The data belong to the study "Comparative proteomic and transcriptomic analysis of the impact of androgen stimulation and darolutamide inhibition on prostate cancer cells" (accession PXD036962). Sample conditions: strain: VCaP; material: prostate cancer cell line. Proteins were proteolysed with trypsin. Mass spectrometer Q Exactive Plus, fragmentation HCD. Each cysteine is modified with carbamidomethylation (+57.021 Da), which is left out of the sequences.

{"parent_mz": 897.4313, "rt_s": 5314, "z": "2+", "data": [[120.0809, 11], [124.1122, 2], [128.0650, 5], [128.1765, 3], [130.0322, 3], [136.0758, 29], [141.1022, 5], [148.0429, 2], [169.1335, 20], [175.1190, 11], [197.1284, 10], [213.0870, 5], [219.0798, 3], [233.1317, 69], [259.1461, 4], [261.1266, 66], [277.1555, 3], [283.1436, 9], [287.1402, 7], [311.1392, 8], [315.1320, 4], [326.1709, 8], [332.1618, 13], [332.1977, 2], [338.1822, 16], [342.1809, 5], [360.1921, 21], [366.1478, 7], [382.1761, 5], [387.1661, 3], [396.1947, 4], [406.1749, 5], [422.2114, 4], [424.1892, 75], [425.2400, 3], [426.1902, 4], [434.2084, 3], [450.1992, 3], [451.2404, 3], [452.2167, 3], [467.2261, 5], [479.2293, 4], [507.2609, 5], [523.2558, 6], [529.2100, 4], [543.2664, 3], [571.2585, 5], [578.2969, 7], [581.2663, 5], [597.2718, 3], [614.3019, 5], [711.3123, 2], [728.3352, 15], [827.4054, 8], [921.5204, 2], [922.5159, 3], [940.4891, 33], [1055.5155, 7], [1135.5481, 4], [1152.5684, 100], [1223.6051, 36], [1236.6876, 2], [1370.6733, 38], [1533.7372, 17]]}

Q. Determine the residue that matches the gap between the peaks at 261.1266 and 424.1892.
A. The match is tyrosine (Y): gap 163.0626, residue mass 163.0633.

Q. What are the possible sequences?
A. M[Oxidation]LYFAPDLVFNEYR [0.99]

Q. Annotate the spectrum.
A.
120.0809: Imm-F
136.0758: Imm-Y
175.1190: y1
197.1284: b2-CH4SO
213.0870: internal PD
233.1317: a2
261.1266: b2
277.1555: internal LY
283.1436: internal YF-CO
311.1392: internal YF
326.1709: internal PDL
338.1822: y2
360.1921: b3-CH4SO
382.1761: internal YFA
396.1947: a3
406.1749: b3-H2O
424.1892: b3
425.2400: internal PDLV
450.1992: y3-NH3
467.2261: y3
479.2293: internal YFAP
507.2609: b4-CH4SO
543.2664: a4
571.2585: b4
578.2969: b5-CH4SO
581.2663: y4
711.3123: y5-NH3
728.3352: y5
827.4054: y6
940.4891: y7
1055.5155: y8
1135.5481: y9-NH3
1152.5684: y9
1223.6051: y10
1370.6733: y11
1533.7372: y12

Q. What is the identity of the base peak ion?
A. That's y9 at m/z 1152.5684, in other words the last 9 residues (PDLVFNEYR), charge 1+.

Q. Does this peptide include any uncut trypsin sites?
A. None.

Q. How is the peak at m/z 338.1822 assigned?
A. The signal at m/z 338.1822 is annotated y2: the last 2 residues (YR), charge 1+.

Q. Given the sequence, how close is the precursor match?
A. The expected m/z is 897.4320, making the error -0.8 ppm.